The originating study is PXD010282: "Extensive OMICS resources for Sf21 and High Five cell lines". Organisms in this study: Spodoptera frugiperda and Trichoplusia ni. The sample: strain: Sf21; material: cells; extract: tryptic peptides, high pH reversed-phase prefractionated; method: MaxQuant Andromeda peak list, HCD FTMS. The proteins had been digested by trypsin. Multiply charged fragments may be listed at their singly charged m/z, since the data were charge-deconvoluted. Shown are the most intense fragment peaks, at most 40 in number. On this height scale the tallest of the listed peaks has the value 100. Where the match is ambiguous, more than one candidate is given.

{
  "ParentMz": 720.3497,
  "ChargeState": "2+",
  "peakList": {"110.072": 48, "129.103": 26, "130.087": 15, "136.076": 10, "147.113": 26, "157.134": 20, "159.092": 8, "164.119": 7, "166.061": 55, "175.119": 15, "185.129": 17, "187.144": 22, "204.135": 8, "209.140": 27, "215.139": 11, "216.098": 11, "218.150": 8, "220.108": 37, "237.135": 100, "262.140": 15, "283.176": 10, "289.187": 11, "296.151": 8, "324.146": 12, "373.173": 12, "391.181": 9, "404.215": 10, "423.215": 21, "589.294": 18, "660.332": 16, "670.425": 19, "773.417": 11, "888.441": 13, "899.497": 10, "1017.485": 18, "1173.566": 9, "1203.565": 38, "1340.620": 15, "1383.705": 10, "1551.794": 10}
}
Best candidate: VHWEDIAGQDAAK 99%
Modifications: none | Molecular formula: C63H94N18O21 | Intensity explained: 63% | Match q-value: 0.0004 | Precursor neutral mass: 1438.685 Da
Assigned peaks: {"147.113": "y1+", "218.150": "y2+", "289.187": "y3+", "404.215": "y4+", "589.294": "y6+", "660.332": "y7+", "773.417": "y8+", "888.441": "y9+", "1017.485": "y10+", "1203.565": "y11+", "1340.620": "y12+", "237.135": "b2+", "423.215": "b3+", "129.103": "y1-H2O+", "130.087": "y1-NH3+", "209.140": "a2+", "157.134": "int IA-CO", "185.129": "int IA", "296.151": "int HW-CO", "324.146": "int HW", "110.072": "immonium H", "159.092": "immonium W"}